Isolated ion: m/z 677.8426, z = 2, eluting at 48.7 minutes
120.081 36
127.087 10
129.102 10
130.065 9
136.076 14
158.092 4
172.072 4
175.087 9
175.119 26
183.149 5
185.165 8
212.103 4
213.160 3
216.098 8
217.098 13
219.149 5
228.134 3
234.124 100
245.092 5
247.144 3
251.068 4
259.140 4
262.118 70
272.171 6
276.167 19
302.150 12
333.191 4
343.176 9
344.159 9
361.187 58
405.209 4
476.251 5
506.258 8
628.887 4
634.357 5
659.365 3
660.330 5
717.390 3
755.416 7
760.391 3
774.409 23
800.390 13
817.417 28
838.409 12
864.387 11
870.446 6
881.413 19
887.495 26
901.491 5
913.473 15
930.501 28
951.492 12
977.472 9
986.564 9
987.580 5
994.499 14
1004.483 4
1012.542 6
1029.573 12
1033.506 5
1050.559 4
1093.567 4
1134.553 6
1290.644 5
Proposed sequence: NFVLGM[Oxidation]K[Carbamyl]TETR (confidence 85%); none of these (confidence 15%)
PTMs: oxidation on M6 and carbamylation on K7
Molecular formula: C57H95N17O19S
Calculated monoisotopic mass: 1353.6711 Da
Matched intensity: 63%
Source protein: TOG domain-containing protein (PTSG_07596, F2UH81)
Species: Salpingoeca rosetta
Observed mass: 1353.671 Da
Residues whose order the peaks leave open: N1-F2, G5-K7
Fragment matches: 175.119: y1; 276.167: y2; 405.209: y3; 506.258: y4; 881.413: y7; 994.499: y8; 1093.567: y9; 262.118: b2; 361.187: b3; 158.092: y1-17; 259.140: y2-17; 760.391: y6-64; 817.417: y7-64; 864.387: y7-17; 930.501: y8-64; 977.472: y8-17; 1029.573: y9-64; 245.092: b2-17; 343.176: b3-18; 344.159: b3-17; 234.124: a2; 333.191: a3; 185.165: internal VL-28; 213.160: internal VL; 219.149: internal FV-28; 247.144: internal FV; 120.081: imm. F

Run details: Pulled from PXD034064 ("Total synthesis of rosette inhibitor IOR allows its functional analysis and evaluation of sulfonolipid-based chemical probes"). Protein cleavage by trypsin.